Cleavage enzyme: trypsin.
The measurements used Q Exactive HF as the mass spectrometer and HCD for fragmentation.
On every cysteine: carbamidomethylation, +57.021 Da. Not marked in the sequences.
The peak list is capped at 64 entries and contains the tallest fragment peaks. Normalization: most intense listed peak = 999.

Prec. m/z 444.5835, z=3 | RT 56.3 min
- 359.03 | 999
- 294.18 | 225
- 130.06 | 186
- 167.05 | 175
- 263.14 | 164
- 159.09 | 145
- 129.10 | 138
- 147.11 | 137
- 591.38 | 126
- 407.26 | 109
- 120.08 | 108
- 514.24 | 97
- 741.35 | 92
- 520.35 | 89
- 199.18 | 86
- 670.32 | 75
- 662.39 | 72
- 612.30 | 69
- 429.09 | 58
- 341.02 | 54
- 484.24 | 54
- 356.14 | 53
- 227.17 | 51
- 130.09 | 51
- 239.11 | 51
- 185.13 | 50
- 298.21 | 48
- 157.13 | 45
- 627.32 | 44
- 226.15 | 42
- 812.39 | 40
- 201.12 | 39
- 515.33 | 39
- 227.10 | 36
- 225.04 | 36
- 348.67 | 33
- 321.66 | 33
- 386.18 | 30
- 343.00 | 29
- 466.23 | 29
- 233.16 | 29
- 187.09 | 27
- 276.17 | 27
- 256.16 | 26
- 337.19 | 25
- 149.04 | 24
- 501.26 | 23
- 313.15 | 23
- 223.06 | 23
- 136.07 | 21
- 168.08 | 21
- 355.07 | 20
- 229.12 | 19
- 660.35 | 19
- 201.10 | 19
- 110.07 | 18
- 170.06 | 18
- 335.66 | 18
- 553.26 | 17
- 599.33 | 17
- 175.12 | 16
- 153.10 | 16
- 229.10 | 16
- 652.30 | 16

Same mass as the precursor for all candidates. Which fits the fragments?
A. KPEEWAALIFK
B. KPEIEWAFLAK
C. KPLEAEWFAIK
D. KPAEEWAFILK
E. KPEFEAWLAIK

A

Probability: 0.99
What each peak is: {"immonium F": 120.08, "y_1-H2O": 129.10, "y_1-NH3": 130.09, "y_1": 147.11, "immonium W": 159.09, "b_2": 226.15, "int(AAL)": 256.16, "y_2-H2O": 276.17, "y_2": 294.18, "int(ALI)": 298.21, "b_5++": 335.66, "b_3-H2O": 337.19, "int(PEE)": 356.14, "y_3": 407.26, "b_4-H2O": 466.23, "b_4": 484.24, "y_4": 520.35, "y_5": 591.38, "b_5-H2O": 652.30, "b_5": 670.32, "b_6": 741.35, "b_7": 812.39}